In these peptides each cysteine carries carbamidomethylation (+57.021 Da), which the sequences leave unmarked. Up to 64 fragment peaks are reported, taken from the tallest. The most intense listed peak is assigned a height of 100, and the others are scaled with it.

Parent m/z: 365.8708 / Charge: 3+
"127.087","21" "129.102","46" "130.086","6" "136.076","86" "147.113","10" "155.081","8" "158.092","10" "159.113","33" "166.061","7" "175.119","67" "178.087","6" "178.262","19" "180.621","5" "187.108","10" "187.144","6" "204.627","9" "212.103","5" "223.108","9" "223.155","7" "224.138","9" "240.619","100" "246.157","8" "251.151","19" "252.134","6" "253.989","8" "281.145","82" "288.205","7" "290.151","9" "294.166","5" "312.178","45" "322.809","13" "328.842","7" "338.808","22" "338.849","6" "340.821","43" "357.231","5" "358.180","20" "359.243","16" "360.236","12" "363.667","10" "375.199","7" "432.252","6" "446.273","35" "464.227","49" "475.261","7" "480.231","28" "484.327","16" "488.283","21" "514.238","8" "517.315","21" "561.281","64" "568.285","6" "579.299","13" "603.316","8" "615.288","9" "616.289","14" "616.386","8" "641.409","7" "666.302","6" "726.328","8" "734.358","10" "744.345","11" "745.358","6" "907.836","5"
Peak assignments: 175.119 = y1 +R, 288.205 = y2 +L, 359.243 = y3 +A, 446.273 = y4 +S, 517.315 = y5 +A, 616.386 = y6 +V, 294.166 = b2 +HR, 480.231 = b4 +AD, 240.619 = b4 2+, 579.299 = b5 +V, 290.151 = b5 2+, 158.092 = y1-NH3, 561.281 = b5-H2O, 281.145 = b5-H2O 2+
Putative peptide: HRADVASALR
Reliability: 99%
Next best: none close
Elemental formula: C45H78N18O14 | Theoretical neutral mass: 1094.5945 Da | Bonds covered: 7 of 9 | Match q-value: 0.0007 | Protein match: Autophagy-related protein 9A (Atg9a, Q68FE2) | Residues: 644-653 | Taxon: Mus musculus | Order not shown by the fragments: H1-R2, A3-D4

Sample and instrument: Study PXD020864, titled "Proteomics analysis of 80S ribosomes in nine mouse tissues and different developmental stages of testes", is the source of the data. Species: Mus musculus. Recorded for this sample: material: brain; time: adult; extract: 80S ribosome (monosome) proteins. Cleavage enzyme: trypsin. Mass spectrometer: Orbitrap Fusion Lumos. Fragmentation method: HCD.